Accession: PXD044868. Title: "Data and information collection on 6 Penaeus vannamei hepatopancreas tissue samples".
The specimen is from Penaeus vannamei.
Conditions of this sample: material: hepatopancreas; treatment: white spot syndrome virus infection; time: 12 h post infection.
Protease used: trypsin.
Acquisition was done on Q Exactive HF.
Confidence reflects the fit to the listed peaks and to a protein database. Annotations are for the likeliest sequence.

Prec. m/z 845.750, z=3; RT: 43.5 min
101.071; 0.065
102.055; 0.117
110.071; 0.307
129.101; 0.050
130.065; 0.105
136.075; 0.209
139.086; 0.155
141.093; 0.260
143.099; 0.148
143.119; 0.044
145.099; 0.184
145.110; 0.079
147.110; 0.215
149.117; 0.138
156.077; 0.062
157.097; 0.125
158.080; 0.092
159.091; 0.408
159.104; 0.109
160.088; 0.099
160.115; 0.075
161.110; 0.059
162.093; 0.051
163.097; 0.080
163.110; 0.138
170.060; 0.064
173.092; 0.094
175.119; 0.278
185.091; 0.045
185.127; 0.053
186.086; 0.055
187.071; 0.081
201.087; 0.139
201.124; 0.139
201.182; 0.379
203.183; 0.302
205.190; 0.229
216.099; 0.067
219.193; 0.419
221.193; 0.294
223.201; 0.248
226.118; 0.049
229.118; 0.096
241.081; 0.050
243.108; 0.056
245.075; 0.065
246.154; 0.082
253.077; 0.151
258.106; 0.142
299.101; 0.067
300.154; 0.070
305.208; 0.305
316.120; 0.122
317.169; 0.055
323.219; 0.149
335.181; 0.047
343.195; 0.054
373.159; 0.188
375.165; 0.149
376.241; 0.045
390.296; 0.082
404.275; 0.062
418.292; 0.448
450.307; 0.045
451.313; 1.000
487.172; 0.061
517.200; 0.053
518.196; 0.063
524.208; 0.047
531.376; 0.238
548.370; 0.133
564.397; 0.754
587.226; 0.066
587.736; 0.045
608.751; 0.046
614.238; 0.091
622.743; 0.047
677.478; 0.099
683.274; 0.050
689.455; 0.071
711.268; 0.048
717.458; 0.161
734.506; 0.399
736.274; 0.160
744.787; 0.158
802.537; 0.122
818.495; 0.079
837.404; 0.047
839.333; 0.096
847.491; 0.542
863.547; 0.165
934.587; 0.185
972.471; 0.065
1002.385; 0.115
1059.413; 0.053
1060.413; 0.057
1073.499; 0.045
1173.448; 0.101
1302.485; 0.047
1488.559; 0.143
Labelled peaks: 451.313 -> y1; 564.397 -> y2; 677.478 -> y3; 734.506 -> y4; 863.547 -> y5; 934.587 -> y6; 711.268 -> b5; 839.333 -> b6; 1002.385 -> b7; 1059.413 -> b8; 1173.448 -> b9; 587.226 -> b9++; 622.743 -> b10++; 1488.559 -> b12; 744.787 -> b12++; 614.238 -> b10-NH3++; 736.274 -> b12-NH3++; 683.274 -> a5; 243.108 -> int(GNA); 258.106 -> int(AEG); 300.154 -> int(DIA); 524.208 -> int(EEHQ); 101.071 -> immonium Q; 102.055 -> immonium E; 110.071 -> immonium H; 136.075 -> immonium Y; 159.091 -> immonium W; 305.208 -> cleaved tag; 1060.413 -> b8 13C
Peptide call: WEEEHQYGNAEDIAEGIIK[+304.2054], 99%
Share of listed intensity explained: 38%; Bonds covered: 13 of 18; Measured neutral mass: 2534.228 Da; Stretches of unproven order: W1-H5, E11-D12